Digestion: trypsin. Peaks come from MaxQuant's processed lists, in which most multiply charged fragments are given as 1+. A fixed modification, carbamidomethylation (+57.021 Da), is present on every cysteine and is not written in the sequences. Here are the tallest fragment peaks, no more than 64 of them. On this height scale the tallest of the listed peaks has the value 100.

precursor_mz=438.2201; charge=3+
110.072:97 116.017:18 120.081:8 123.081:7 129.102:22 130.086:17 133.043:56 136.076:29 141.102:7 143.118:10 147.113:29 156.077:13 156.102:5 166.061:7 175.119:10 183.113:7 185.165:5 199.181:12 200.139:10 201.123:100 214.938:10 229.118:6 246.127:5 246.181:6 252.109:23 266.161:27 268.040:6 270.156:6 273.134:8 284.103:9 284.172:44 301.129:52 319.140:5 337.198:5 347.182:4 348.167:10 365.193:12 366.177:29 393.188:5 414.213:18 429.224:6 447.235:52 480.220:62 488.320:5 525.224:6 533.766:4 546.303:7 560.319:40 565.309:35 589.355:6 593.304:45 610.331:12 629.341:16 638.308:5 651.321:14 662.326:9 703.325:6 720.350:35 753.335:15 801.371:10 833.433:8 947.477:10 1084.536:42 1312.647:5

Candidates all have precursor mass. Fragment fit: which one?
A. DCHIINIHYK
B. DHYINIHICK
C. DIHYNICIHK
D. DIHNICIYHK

D - DIHNICIYHK.

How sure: 99%
Identified fragments:
| m/z | ion |
|---|---|
| 147.11 | y(1) |
| 284.17 | y(2) |
| 447.24 | y(3) |
| 560.32 | y(4) |
| 720.35 | y(5) |
| 833.43 | y(6) |
| 947.48 | y(7) |
| 1084.54 | y(8) |
| 229.12 | b(2) |
| 366.18 | b(3) |
| 480.22 | b(4) |
| 593.30 | b(5) |
| 753.34 | b(6) |
| 129.10 | y(1)-H2O |
| 130.09 | y(1)-NH3 |
| 266.16 | y(2)-H2O |
| 429.22 | y(3)-H2O |
| 703.33 | y(5)-NH3 |
| 348.17 | b(3)-H2O |
| 201.12 | a(2) |
| 565.31 | a(5) |
| 1312.65 | prec |
| 252.11 | internal-HN |
| 273.13 | internal-YH-CO |
| 301.13 | internal-YH |
| 365.19 | internal-IHN |
| 414.21 | internal-IYH |
| 525.22 | internal-HNIC |
| 110.07 | imm H |
| 133.04 | imm C(cam) |
| 136.08 | imm Y |